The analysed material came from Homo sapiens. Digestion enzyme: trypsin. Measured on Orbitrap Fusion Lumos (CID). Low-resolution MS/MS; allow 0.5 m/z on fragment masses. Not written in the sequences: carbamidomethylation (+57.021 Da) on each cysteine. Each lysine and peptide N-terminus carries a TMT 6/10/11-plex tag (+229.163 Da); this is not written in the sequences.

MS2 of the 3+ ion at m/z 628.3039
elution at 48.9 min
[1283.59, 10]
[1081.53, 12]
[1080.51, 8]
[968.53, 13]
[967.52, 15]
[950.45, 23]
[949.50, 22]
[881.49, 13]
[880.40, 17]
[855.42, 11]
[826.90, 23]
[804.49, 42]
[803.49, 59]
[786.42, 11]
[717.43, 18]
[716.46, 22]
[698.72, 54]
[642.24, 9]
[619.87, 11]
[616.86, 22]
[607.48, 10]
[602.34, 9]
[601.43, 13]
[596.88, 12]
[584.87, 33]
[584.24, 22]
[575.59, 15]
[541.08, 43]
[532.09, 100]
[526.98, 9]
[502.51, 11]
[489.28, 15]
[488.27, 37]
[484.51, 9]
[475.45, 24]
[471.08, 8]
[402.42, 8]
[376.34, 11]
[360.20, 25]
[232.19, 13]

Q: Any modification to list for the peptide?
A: No.

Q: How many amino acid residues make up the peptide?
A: Its length is 14 residues.

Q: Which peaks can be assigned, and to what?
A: 232.19 -> y2; 360.20 -> y3; 488.27 -> y4; 601.43 -> y5; 716.46 -> y6; 803.49 -> y7; 402.42 -> y7++; 502.51 -> y9++; 376.34 -> b4++; 880.40 -> b5; 967.52 -> b6; 484.51 -> b6++; 1080.51 -> b7; 541.08 -> b7++; 584.24 -> b8++; 642.24 -> b9++; 698.72 -> b10++; 786.42 -> y7-NH3; 949.50 -> b6-H2O; 950.45 -> b6-NH3; 532.09 -> b7-H2O++; 575.59 -> b8-H2O++; 489.28 -> y4 isotope

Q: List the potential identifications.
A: ENDYESISDLQQGR - 99%

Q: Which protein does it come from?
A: Phosphoprotein associated with glycosphingolipid-enriched microdomains 1 (PAG1, Q9NWQ8), residues 414 to 427.

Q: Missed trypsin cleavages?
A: None present.

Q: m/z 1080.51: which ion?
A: mz=1080.51; ion=b7; description=the first 7 residues (ENDYESI), charge 1+